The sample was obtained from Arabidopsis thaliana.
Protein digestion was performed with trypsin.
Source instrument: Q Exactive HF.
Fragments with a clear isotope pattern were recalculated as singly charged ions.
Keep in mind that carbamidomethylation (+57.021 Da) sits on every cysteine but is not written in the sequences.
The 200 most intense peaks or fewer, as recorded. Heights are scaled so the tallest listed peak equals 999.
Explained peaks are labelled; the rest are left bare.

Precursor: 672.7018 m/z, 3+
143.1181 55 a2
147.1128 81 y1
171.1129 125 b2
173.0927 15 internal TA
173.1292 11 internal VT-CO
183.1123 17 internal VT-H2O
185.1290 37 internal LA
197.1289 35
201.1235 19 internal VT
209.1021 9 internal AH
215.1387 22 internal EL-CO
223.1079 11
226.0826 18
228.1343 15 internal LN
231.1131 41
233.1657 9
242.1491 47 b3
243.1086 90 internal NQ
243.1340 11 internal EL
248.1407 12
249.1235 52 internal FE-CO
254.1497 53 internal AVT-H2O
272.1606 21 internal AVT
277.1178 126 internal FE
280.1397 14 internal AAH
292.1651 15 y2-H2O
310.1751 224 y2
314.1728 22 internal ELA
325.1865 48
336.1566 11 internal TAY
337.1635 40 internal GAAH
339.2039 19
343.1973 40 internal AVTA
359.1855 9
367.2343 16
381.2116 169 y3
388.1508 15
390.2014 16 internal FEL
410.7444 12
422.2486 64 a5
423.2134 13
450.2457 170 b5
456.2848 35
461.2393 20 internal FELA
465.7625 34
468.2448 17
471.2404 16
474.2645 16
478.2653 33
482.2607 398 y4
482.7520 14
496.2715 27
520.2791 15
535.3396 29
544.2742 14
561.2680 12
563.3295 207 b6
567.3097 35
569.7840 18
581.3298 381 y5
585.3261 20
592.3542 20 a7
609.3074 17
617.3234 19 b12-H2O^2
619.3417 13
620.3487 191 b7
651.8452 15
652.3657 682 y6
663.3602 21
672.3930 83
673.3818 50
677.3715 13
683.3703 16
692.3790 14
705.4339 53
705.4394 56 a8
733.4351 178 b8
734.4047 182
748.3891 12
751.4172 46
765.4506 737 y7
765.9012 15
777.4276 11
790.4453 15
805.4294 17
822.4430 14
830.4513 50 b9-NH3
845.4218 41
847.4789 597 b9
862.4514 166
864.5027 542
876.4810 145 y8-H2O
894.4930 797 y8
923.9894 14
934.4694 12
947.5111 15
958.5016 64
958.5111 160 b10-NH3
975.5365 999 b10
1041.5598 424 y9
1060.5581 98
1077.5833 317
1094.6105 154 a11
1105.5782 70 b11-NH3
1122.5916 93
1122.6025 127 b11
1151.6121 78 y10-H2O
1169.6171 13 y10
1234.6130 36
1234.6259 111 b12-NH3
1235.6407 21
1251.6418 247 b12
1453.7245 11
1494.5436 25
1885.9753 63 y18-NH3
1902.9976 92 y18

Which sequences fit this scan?
LGAAHLGLNQFELAVTAYK - very strong, 99%